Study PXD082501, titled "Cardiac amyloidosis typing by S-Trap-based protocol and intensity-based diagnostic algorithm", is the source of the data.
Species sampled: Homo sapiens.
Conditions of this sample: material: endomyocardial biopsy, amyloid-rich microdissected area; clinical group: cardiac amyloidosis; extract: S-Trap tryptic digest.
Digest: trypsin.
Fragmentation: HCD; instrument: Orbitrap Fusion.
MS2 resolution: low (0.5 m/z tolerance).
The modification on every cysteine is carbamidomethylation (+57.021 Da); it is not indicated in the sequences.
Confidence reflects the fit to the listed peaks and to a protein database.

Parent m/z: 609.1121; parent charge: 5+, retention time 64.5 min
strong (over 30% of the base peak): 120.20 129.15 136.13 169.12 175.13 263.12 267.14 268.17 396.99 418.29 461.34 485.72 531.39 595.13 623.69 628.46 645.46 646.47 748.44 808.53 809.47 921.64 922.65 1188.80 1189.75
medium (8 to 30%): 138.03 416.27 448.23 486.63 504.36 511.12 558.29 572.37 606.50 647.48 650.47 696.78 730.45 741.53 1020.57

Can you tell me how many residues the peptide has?
It has 25 residues.

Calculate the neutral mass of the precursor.
3040.524 Da = 5 × (m/z − 1.00728).

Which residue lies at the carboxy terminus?
R, that is, arginine.

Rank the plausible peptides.
1. FDKIEDM[+15.9949]AM[+15.9949]LTFLHEPAVLYNLKDR - secure, 99%

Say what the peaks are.
595.13 y10++ | 136.13 immonium Y | 808.53 y6 | 645.46 y5 | 1188.80 y10 | 921.64 y7 | 418.29 y3 | 175.13 y1 | 120.20 immonium F | 809.47 y6 13C | 531.39 y4 | 922.65 y7 13C | 461.34 y7++ | 628.46 y5-NH3 | 748.44 b6 | 1189.75 y10 13C | 263.12 b2 | 646.47 y5 13C | 485.72 y12+++ | 511.12 y8++ | 504.36 b4 | 572.37 y14+++ | 448.23 b7++ | 1020.57 y8 | 730.45 b6-H2O